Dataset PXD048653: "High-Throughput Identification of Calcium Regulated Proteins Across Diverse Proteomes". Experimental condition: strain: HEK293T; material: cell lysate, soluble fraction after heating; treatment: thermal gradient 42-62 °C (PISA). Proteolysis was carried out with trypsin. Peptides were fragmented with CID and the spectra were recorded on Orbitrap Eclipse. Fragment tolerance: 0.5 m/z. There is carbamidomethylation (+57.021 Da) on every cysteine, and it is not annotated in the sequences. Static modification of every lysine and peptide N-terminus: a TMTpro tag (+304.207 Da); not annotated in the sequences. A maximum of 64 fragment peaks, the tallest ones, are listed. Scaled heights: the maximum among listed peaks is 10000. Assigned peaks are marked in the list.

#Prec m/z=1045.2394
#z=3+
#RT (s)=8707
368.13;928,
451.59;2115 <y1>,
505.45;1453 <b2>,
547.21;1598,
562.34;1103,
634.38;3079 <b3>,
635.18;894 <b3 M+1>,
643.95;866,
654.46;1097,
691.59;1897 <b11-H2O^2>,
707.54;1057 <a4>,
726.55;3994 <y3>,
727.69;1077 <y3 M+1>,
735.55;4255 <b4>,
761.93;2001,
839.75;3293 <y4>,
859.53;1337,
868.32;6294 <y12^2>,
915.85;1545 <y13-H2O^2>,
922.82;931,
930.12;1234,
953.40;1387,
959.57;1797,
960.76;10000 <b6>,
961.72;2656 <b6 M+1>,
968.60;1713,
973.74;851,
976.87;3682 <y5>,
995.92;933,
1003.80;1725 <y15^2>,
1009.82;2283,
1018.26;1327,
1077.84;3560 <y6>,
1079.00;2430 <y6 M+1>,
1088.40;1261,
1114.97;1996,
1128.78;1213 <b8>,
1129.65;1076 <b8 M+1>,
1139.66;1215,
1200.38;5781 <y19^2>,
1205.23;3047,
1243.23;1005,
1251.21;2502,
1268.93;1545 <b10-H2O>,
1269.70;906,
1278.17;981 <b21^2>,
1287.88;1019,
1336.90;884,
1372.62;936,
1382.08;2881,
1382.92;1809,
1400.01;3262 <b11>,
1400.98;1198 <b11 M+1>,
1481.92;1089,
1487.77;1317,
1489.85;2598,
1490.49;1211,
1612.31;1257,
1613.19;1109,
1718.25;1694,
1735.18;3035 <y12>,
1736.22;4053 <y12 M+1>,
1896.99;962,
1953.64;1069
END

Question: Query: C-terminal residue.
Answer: That is lysine (K).

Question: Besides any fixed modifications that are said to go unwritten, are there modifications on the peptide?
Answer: None to report.

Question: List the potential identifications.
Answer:
1) SLETPQPAASLPDNTMVTHLFQK 90%